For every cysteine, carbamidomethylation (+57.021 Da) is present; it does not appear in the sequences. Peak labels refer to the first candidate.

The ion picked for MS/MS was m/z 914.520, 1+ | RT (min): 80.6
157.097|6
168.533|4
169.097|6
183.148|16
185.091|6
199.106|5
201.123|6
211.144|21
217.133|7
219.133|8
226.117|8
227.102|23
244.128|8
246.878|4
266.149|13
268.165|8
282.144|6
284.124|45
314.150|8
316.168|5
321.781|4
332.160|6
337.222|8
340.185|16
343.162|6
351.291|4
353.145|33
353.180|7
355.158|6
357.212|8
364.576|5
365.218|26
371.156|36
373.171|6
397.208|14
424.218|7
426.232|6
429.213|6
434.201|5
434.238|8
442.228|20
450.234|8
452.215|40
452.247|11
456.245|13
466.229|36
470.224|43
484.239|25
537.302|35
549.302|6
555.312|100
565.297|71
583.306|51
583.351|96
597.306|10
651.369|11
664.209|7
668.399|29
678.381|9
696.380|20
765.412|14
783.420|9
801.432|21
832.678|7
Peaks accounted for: a2+ (183.15); y2-H2O+ (201.12); b2+ (211.14); y2+ (219.13); internal GSV-H2O (226.12); internal GSV (244.13); internal PEG (284.12); b3+ (340.19); internal GSVI (357.21); internal PEGS (371.16); internal EGSV (373.17); b4+ (397.21); a5+ (456.25); b5-H2O+ (466.23); internal PEGSV (470.22); b5+ (484.24); a6+ (555.31); b6-H2O+ (565.30); b6+ (583.31); b7-H2O+ (678.38); b8-H2O+ (765.41); b8+ (783.42); y8+ (801.43)
Match: LPEGSVISL (99%)
Formula: C41H71N9O14
Intensity explained: 52%
Species: Homo sapiens
Measured neutral mass: 913.513 Da
Order not shown by the fragments: none

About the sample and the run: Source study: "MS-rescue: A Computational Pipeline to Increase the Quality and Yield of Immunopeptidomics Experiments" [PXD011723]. Species of origin: Homo sapiens. Recorded for this sample: strain: Jurkat; material: cells; health: T-cell acute lymphoblastic leukemia; treatment: lysis with sodium deoxycholate; dose: 0.25% (w/v); extract: HLA class I immunoprecipitation (W6/32); fraction: pooled even fractions. Enzyme: none (no digestion step). The measurements were made on Orbitrap Fusion Lumos.